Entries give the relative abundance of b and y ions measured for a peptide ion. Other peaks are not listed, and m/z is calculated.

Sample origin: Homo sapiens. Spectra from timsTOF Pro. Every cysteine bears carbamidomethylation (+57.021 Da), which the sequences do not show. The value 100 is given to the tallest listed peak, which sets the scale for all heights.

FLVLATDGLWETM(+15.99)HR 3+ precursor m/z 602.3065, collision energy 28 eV
{261.1598, 6} b2
{360.2282, 44} b3
{523.2478, 62} y8^2
{560.2609, 38} y4
{666.8037, 49} y11^2
{689.3035, 40} y5
{723.3457, 100} y12^2
{772.8799, 48} y13^2
{875.3829, 31} y6
{1045.4884, 35} y8

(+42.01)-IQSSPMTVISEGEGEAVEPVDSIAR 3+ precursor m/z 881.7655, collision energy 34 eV
{458.2245, 58} b4
{779.3732, 100} y15^2
{879.4312, 45} y17^2
{886.4629, 24} y8
{979.4893, 36} y19^2
{1137.0519, 17} y22^2
{1180.5680, 50} y23^2
{1185.6110, 37} y11

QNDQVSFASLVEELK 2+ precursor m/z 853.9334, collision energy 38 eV
{243.1088, 82} b2
{260.1969, 70} y2
{358.1357, 80} b3
{389.2395, 47} y3
{486.1943, 100} b4
{518.2820, 55} y4
{585.2627, 96} b5
{617.3505, 66} y5
{672.2947, 29} b6
{730.4345, 28} y6
{817.4666, 43} y7
{819.3632, 29} b7
{888.5037, 79} y8
{890.4003, 30} b8
{977.4323, 23} b9
{1035.5721, 52} y9
{1122.6041, 41} y10
{1221.6725, 17} y11
{1318.6273, 43} b12
{1349.7311, 15} y12